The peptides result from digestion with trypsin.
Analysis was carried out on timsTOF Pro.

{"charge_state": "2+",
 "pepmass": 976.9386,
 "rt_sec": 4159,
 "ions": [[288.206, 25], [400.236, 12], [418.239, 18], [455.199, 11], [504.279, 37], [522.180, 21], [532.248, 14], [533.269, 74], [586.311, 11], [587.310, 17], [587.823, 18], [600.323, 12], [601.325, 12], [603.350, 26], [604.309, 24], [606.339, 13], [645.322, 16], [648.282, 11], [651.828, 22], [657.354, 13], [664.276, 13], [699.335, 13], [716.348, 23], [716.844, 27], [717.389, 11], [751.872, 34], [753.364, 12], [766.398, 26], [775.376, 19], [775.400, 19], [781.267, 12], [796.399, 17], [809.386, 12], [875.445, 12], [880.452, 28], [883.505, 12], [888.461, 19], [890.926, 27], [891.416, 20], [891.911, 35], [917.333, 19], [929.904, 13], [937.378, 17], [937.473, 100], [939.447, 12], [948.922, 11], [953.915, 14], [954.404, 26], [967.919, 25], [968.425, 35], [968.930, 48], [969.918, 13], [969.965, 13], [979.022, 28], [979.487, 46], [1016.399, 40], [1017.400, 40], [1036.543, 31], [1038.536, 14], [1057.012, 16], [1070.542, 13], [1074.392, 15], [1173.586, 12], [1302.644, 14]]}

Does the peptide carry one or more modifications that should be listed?
No.

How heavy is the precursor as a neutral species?
In daltons, 1951.863, from (m/z − 1.00728) × 2.

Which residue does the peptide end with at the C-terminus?
That is arginine (R).

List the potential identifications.
GDYDAEEHVGNYVSELR (confidence 0.99)

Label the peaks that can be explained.
  288.206 y(2)
  504.279 y(4)
  522.180 b(5)
  586.311 y(5)-NH3
  587.310 y(10)++
  603.350 y(5)
  651.828 y(11)++
  716.348 y(12)++
  716.844 y(12)++ isotope
  751.872 y(13)++
  766.398 y(6)
  809.386 y(14)++
  880.452 y(7)
  890.926 y(15)++
  917.333 b(8)
  937.473 y(8)
  967.919 precursor-H2O++
  968.425 precursor-NH3++
  968.930 precursor-NH3++ isotope
  1016.399 b(9)
  1017.400 b(9) isotope
  1036.543 y(9)
  1173.586 y(10)
  1302.644 y(11)

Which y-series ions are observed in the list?
y2, y4, y5, y6, y7, y8, y9, y10, y11, y12, y13, y14 and y15.